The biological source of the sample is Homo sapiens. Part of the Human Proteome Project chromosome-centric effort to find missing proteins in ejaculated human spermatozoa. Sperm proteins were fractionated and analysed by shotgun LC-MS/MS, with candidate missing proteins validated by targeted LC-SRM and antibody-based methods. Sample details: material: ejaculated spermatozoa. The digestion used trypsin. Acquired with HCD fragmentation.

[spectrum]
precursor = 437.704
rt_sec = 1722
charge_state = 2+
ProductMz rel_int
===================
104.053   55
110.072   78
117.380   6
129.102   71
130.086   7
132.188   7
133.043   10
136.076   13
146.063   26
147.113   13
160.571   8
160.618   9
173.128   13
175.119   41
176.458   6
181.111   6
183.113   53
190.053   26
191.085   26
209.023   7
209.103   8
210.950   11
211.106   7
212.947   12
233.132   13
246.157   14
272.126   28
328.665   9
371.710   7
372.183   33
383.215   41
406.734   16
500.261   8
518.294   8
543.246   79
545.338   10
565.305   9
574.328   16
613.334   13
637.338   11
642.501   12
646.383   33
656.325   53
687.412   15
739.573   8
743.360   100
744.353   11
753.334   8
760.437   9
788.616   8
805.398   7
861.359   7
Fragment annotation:
mz,ion
175.119,y1 +R
246.157,y2 +A
383.215,y3 +H
543.246,y4 +C[Carbamidomethyl]
272.126,y4^2
656.325,y5 +L
328.665,y5^2
743.360,y6 +S
372.183,y6^2
191.085,a2
209.103,internal-HA
104.053,immonium M
110.072,immonium H
133.043,immonium C(cam)
Proposed peptide: MSLC[Carbamidomethyl]HAR 99%
Formula: C34H59N13O10S2 | Theoretical neutral mass: 873.3949 Da | Share of listed intensity explained: 52% | Bonds covered: 6 of 6 | Observed mass: 873.393 Da